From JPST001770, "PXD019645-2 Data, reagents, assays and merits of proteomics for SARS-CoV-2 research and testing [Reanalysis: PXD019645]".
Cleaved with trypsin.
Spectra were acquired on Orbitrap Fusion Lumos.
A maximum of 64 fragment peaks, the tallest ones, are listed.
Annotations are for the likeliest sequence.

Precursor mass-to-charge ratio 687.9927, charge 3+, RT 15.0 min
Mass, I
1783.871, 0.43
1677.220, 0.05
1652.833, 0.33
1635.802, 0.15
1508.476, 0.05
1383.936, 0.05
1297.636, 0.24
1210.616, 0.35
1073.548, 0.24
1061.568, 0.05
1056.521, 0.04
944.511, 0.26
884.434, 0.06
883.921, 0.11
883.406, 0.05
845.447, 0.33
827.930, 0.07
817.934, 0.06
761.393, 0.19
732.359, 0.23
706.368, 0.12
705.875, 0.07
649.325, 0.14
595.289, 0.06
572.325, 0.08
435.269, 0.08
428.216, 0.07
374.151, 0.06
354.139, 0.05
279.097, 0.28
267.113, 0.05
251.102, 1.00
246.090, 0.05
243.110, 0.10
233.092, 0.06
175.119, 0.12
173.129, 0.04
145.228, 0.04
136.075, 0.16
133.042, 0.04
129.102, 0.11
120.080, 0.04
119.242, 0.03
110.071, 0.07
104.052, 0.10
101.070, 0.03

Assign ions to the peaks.
251.102 → a2
1783.871 → y14
1210.616 → y9
1652.833 → y13
845.447 → y6
279.097 → b2
944.511 → y7
1297.636 → y10
1073.548 → y8
732.359 → y5
761.393 → y12-NH3 2+
136.075 → Y immonium
1635.802 → y13-NH3
649.325 → y10 2+
175.119 → y1
883.921 → y14-NH3 2+
243.110 → int NQ
104.052 → M immonium
572.325 → y4
435.269 → y3
110.071 → H immonium
705.875 → y11 2+
374.151 → int MNQ
246.090 → int MN
354.139 → int SHE
1056.521 → y8-NH3
120.080 → F immonium
133.042 → C(cam) immonium
101.070 → Q immonium

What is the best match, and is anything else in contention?
DYMNQLSHEVLC(+57.02)HIFR
How sure: 0.99

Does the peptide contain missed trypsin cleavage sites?
None.

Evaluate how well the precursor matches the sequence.
The computed m/z is 687.9926; the error is therefore +0.1 ppm.